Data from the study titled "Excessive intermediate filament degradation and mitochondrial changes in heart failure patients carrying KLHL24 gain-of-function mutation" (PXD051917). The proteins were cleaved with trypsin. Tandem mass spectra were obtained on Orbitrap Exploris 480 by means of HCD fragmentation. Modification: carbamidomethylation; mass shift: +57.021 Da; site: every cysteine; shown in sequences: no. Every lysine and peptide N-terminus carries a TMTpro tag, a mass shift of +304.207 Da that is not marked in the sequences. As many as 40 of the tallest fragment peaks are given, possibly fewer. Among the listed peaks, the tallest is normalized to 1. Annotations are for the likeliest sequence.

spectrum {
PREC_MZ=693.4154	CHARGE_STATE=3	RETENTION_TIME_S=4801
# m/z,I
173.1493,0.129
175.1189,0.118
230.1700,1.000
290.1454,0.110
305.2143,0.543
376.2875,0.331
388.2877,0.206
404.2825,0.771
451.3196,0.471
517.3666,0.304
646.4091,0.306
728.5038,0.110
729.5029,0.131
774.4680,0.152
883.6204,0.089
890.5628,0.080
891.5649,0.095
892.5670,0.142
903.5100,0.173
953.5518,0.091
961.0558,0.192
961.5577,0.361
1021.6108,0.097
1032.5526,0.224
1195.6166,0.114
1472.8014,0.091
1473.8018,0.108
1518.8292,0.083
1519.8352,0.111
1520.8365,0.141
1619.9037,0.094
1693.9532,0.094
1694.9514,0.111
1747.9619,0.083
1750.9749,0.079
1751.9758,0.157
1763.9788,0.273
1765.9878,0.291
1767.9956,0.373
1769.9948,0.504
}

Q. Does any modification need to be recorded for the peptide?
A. Nope.

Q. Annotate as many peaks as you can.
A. 451.32 -> y1 +K | 883.62 -> y2 +K | 404.28 -> b1 +V | 517.37 -> b2 +L | 646.41 -> b3 +E | 774.47 -> b4 +Q | 903.51 -> b5 +E | 1032.55 -> b6 +E | 1195.62 -> b7 +Y | 376.29 -> a1 | 305.21 -> whole tag

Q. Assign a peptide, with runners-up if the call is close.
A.
* VLEQEEYKK (confidence 0.99)

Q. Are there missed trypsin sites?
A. 1 found, after K8.